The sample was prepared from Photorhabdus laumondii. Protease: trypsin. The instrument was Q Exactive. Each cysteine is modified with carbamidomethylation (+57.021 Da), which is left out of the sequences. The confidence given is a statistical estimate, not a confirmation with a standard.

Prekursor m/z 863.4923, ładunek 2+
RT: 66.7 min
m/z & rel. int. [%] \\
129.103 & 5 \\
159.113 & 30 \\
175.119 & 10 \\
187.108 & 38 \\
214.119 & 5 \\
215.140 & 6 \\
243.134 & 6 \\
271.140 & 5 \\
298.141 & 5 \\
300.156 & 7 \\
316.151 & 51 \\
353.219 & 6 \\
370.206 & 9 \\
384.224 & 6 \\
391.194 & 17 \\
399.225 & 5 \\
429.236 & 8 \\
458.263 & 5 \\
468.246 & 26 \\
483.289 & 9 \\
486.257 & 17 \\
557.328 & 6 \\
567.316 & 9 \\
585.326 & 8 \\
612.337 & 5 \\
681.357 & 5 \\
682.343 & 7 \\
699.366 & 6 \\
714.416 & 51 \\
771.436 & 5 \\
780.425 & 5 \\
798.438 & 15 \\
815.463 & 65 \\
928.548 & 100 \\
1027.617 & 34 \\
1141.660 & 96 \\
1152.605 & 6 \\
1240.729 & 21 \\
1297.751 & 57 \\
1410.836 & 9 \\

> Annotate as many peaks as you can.
175.119 [y(1)]; 391.194 [y(3)]; 714.416 [y(6)]; 815.463 [y(7)]; 928.548 [y(8)]; 1027.617 [y(9)]; 1141.660 [y(10)]; 1240.729 [y(11)]; 1297.751 [y(12)]; 1410.836 [y(13)]; 187.108 [b(2)]; 316.151 [b(3)]; 429.236 [b(4)]; 486.257 [b(5)]; 585.326 [b(6)]; 699.366 [b(7)]; 798.438 [b(8)]; 298.141 [b(3)-H2O]; 468.246 [b(5)-H2O]; 567.316 [b(6)-H2O]; 681.357 [b(7)-H2O]; 682.343 [b(7)-NH3]; 780.425 [b(8)-H2O]; 159.113 [a(2)]; 458.263 [a(5)]; 557.328 [a(6)]; 214.119 [internal VN]; 215.140 [internal IT]; 243.134 [internal EL]; 271.140 [internal GVN]; 300.156 [internal ELG]; 370.206 [internal GVNV]; 384.224 [internal LGVN]; 399.225 [internal VELG]

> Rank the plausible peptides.
SVELGVNVITPLISER
Match confidence: 0.99